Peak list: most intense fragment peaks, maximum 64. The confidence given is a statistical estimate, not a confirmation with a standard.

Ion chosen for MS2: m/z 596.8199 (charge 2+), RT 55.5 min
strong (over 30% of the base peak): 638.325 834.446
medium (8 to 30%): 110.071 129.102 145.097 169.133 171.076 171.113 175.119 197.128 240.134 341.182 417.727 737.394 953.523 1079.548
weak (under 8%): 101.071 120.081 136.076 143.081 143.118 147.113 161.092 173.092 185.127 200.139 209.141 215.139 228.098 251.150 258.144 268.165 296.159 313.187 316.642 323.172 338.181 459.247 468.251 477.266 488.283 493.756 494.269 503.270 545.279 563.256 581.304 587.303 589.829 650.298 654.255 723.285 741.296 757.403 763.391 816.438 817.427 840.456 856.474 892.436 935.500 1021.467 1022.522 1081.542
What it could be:
- LGSTPVGSGVYR (confidence 99%)
Modified residues: none; Elemental formula: C52H85N15O17; Calculated monoisotopic mass: 1191.6248 Da; Mass error: +0.4 ppm; Matched intensity: 64%; Backbone bonds with an ion: 10 of 11; Precursor neutral mass: 1191.625 Da; Stretches of unproven order: G9-V10
Peak labels: imm(Y) (136.08), a2 (143.12), internal-PV-CO (169.13), b2 (171.11), y1 (175.12), internal-PV (197.13), b3-H2O (240.13), b3 (258.14), y2 (338.18), b4-H2O (341.18), y8++ (417.73), y9-H2O++ (459.25), y9++ (468.25), y4 (494.27), y5 (581.30), y6 (638.33), y7 (737.39), y8-H2O (816.44), y8-NH3 (817.43), y8 (834.45), y9 (935.50), y10 (1022.52), y11 (1079.55)

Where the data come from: Material from Homo sapiens was analysed. Sample details: material: prostate tissue, FFPE radical prostatectomy; extract: whole cell protein extract, FASP digest; method: super-SILAC spike-in, SAX fractionation, Q Exactive. For these spectra the fragmentation method was HCD.